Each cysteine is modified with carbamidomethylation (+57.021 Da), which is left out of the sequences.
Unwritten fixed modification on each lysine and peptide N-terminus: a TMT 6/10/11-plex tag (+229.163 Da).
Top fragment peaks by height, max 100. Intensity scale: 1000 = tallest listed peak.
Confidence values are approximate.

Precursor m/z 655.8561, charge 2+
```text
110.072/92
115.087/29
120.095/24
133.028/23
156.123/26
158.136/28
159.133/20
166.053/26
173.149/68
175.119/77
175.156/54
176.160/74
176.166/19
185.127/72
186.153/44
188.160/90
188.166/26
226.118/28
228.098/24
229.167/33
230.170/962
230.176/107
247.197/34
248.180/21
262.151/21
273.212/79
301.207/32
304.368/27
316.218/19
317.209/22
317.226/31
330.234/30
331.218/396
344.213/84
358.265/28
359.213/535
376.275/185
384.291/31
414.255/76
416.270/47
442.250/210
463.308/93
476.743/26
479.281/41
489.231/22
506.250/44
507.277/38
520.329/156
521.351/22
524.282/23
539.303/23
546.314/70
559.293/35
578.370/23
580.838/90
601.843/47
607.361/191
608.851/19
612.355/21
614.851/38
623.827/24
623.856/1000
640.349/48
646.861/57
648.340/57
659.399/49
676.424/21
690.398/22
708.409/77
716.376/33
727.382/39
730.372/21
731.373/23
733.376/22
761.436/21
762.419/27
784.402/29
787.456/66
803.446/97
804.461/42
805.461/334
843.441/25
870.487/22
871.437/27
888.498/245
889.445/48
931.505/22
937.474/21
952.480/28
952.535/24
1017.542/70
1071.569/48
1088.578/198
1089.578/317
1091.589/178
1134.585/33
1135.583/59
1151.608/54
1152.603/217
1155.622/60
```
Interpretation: EM[+15.9949]PTSGSK, almost certain
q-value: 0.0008
Protein: Bifunctional glutamate/proline--tRNA ligase (EPRS1, P07814)
Observed mass: 1309.698 Da
Stretches of unproven order: none
Identified fragments: 230.170 tag ion, 331.218 a1, 358.265 y1-H2O, 359.213 b1, 376.275 y1, 442.250 b2-CH4SO, 463.308 y2, 506.250 b2, 520.329 y3, 539.303 b3-CH4SO, 607.361 y4, 623.856 precursor-CH4SO++, 640.349 b4-CH4SO, 690.398 y5-H2O, 708.409 y5, 727.382 b5-CH4SO, 784.402 b6-CH4SO, 787.456 y6-H2O, 805.461 y6, 871.437 b7-CH4SO, 888.498 y7-CH4SO

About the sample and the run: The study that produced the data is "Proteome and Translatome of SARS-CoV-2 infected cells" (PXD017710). Sample from Homo sapiens. Conditions of this sample: run type: fraction series; material: cells; fraction: 3. Digestion enzyme: trypsin. Acquired on Q Exactive HF with HCD.